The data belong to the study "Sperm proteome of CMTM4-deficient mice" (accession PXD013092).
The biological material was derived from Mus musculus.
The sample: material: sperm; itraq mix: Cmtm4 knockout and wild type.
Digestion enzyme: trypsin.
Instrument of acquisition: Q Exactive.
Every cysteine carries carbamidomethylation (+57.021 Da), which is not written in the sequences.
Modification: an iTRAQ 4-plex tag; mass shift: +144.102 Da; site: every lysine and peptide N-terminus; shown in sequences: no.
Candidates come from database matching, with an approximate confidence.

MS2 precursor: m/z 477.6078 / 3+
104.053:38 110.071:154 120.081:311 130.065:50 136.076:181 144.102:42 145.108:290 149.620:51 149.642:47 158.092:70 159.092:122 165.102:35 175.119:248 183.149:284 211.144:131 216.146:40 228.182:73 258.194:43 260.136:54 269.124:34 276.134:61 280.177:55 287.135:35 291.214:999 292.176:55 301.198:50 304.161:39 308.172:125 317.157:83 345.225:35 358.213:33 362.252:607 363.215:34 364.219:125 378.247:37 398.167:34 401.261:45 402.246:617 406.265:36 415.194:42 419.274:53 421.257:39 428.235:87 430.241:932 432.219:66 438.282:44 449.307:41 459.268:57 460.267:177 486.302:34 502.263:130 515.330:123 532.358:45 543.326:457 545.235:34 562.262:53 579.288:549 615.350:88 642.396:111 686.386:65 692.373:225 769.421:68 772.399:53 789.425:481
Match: DGLIVPIFQER
Confidence: firm
Formula: C63[13C]3H107N16[15N]O18
Calculated monoisotopic mass: 1429.8051 Da
Intensity explained: 57%
Observed mass: 1429.802 Da
Fragment ions: Imm-F (120.08); intact tag (145.11); y1-NH3 (158.09); y1 (175.12); int PI-CO (183.15); int PI (211.14); b1 (260.14); int FQ (276.13); y2-NH3 (287.14); y2 (304.16); b2 (317.16); int PIF (358.21); a3 (402.25); y3-NH3 (415.19); b3 (430.24); y3 (432.22); a4 (515.33); b4 (543.33); y4-NH3 (562.26); y4 (579.29); b5 (642.40); y5 (692.37); y6-NH3 (772.40); y6 (789.43)